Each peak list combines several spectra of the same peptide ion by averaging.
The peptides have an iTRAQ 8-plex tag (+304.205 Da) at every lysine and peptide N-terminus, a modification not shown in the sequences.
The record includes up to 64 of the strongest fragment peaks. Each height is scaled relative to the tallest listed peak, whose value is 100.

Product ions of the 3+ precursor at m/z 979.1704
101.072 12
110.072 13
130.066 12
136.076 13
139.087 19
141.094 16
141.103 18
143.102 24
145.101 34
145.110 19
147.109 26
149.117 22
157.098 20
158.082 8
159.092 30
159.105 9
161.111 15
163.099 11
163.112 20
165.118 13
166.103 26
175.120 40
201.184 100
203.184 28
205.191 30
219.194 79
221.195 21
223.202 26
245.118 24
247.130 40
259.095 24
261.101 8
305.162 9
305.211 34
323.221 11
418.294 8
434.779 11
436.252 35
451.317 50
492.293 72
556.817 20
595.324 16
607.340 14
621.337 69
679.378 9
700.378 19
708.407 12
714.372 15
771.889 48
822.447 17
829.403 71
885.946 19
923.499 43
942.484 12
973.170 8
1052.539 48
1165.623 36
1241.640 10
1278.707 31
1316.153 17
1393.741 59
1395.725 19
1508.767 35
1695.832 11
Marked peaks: [(159.092, "immonium W"), (175.120, "y1"), (259.095, "int EE"), (305.162, "y2-NH3"), (305.211, "intact tag"), (434.779, "b2^2"), (436.252, "b1"), (492.293, "b3^2"), (556.817, "b4^2"), (595.324, "y5"), (621.337, "b5^2"), (708.407, "y6"), (714.372, "b6^2"), (771.889, "b7^2"), (822.447, "y7"), (829.403, "b8^2"), (885.946, "b9^2"), (923.499, "y8"), (942.484, "b10^2"), (973.170, "prec-H2O^3"), (1052.539, "y9"), (1165.623, "y10"), (1278.707, "y11"), (1393.741, "y12"), (1508.767, "y13")]
Leading candidate: MKDEEWN[+0.9840]DIIETNLSSVFR
Est. probability: 99%
Competing matches: -
Elemental formula: C115[13C]14H203N31[15N]2O42S
Explained intensity: 48%
Bond coverage: 15 of 18
Protein match: 3-oxoacyl-[acyl-carrier-protein] reductase FabG (fabG, P0AEK2)
Position in protein: 98-116
Taxon: Escherichia coli
Residues whose order the peaks leave open: S15-F18

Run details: The analysed material came from Escherichia coli. Tandem mass spectra were obtained by HCD.